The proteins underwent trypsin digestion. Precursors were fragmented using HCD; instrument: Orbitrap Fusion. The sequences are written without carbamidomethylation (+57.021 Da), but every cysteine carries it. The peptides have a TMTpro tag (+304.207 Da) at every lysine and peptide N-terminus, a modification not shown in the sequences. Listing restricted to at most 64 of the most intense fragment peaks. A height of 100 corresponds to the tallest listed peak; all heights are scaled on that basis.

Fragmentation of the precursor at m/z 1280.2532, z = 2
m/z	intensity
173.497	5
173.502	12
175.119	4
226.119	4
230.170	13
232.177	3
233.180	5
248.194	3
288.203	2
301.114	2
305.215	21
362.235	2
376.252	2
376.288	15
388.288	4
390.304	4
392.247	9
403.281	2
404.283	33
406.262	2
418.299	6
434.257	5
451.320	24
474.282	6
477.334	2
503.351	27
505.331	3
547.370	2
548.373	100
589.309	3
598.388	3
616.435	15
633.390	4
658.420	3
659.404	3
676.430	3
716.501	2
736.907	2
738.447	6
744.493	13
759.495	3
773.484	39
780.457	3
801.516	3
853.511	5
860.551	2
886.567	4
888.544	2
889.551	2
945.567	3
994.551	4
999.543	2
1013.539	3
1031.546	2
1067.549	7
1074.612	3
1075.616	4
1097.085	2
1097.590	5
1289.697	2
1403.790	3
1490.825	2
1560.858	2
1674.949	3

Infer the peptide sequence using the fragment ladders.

The uncharged mass of the precursor at m/z 1280.2532 (2+) is 2558.492 Da.

y series | from C-terminus | start H2O + H+ (19.018):
y1 451.320: +432.302 = K(+304.21)
y2 548.373: +97.053 = P
y3 676.430: +128.057 = Q
y4 773.484: +97.054 = P
y5 886.567: +113.083 = L/I
From the last y ion to the whole peptide (MH+): 1672.93 = a gap, left open

Series: b; read from: N-terminus; start: a proton (1.007):
b1 404.283: +403.276 = V with the terminal +304.21
b2 503.351: +99.068 = V
b3 616.435: +113.084 = L/I
b4 744.493: +128.058 = Q
b5 801.516: +57.023 = G
b6 888.544: +87.028 = S
b7 945.567: +57.023 = G
b8 1074.612: +129.045 = E
b? 1289.697: +215.085 = a gap that may be N + T, or Q + S (this step gives no order)
b? 1560.858: +271.161 = a gap, left open

Between the cleavages of b 1560.858 and y 886.567, by the precursor mass: 113.08 = L/I

Together the steps give VVLQGSGE<gap 215.085><gap 271.161>LLPQPK, with each open stretch written as its mass. Each L may be isoleucine.

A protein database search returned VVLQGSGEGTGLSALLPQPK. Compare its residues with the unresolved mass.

215.085 = GTG (calculated 215.091)
271.161 = LSA (calculated 271.153)
Calculated mass 2558.493 Da; observed 2558.492 Da.

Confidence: 99%
Explained peaks:
* 451.320 = y1
* 548.373 = y2
* 676.430 = y3
* 773.484 = y4
* 886.567 = y5
* 404.283 = b1
* 503.351 = b2
* 616.435 = b3
* 744.493 = b4
* 801.516 = b5
* 888.544 = b6
* 945.567 = b7
* 1074.612 = b8
* 1289.697 = b11
* 1560.858 = b14
* 658.420 = y3-H2O
* 659.404 = y3-NH3
* 376.288 = a1
* 716.501 = a4
* 860.551 = a6
* 226.119 = int PQ
* 305.215 = whole tag
* 1075.616 = b8 isotope